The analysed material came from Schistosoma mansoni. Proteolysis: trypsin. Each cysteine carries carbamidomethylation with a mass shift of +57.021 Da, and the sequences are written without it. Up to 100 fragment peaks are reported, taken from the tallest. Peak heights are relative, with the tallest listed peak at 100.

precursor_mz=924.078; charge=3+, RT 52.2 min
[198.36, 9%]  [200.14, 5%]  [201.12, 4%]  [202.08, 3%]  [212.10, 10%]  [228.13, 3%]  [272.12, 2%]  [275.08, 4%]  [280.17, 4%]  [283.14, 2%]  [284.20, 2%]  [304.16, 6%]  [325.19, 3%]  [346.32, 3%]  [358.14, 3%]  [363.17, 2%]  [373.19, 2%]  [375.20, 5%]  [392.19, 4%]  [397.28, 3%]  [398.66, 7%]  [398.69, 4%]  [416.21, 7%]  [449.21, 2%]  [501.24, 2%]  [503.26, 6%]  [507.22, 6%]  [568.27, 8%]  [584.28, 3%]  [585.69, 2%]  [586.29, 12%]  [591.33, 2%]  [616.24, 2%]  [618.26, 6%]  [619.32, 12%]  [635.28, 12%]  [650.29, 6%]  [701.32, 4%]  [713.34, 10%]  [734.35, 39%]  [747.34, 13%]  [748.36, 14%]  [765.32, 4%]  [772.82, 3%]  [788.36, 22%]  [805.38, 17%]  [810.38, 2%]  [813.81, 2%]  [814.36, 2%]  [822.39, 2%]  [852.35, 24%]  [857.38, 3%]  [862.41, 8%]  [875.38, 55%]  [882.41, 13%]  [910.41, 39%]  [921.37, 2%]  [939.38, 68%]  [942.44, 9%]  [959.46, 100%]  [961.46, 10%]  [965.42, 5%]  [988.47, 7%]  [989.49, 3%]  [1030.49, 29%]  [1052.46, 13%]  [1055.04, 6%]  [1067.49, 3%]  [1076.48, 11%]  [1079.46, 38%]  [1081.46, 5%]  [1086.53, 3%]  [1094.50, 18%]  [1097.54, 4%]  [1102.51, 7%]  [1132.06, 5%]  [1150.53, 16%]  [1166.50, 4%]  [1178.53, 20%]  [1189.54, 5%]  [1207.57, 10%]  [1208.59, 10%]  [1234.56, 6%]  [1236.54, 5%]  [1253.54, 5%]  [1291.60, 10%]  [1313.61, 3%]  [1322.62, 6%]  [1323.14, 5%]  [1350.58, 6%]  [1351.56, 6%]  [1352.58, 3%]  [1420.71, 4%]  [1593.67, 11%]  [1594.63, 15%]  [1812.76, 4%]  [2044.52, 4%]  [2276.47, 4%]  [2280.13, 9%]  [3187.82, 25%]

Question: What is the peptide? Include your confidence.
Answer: REYGLDACNVGDEGGFAPNIQDNMK
Conf.: confident

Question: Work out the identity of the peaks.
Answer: 959.46 y8 | 734.35 b6 | 1079.46 b9 | 1030.49 y9 | 788.36 b7-NH3 | 1178.53 b10 | 805.38 b7 | 1150.53 a10 | 748.36 y6 | 619.32 b5 | 635.28 y5 | 1593.67 b15 | 1291.60 y12 | 942.44 y8-NH3 | 862.41 y7 | 568.27 int. PNIQD | 507.22 y4 | 618.26 y5-NH3 | 1350.58 b12 | 965.42 b8 | 392.19 y3 | 358.14 int. QDN | 325.19 int. PNI | 449.21 b3 | 272.12 int. VGD | 283.14 int. APN | 373.19 int. GFAP

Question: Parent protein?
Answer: Enolase (ENO, Q27877), residues 198 to 222 (not unique: other genes encoding it, 1).

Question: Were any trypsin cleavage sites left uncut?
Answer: After R1; 1 in total.

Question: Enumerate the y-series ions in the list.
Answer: y3, y4, y5, y6, y7, y8, y9 and y12.

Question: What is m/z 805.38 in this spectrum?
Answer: m/z 805.38 is assigned as b7, that is, the first 7 residues (REYGLDA), charge 1+.